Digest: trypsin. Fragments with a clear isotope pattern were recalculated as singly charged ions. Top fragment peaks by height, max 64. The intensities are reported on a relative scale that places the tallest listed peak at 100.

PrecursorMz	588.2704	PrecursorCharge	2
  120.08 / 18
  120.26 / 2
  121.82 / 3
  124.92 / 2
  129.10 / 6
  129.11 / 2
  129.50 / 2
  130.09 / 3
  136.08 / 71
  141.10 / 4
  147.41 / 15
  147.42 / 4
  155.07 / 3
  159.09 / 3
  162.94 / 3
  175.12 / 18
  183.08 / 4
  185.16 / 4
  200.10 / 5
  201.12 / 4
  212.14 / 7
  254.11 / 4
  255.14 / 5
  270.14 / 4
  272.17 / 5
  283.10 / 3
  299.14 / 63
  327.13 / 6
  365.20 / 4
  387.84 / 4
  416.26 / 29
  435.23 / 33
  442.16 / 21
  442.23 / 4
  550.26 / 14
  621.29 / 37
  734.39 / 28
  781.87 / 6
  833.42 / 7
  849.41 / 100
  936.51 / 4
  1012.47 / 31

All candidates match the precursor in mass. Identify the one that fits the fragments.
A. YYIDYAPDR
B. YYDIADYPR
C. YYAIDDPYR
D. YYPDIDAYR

Best fit: B

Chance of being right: 99%
Matched peaks:
* 849.41 = y7
* 136.08 = imm(Y)
* 299.14 = a2
* 621.29 = y5
* 435.23 = y3
* 1012.47 = y8
* 734.39 = y6
* 442.16 = b3
* 175.12 = y1
* 550.26 = y4
* 327.13 = b2
* 272.17 = y2
* 255.14 = y2-NH3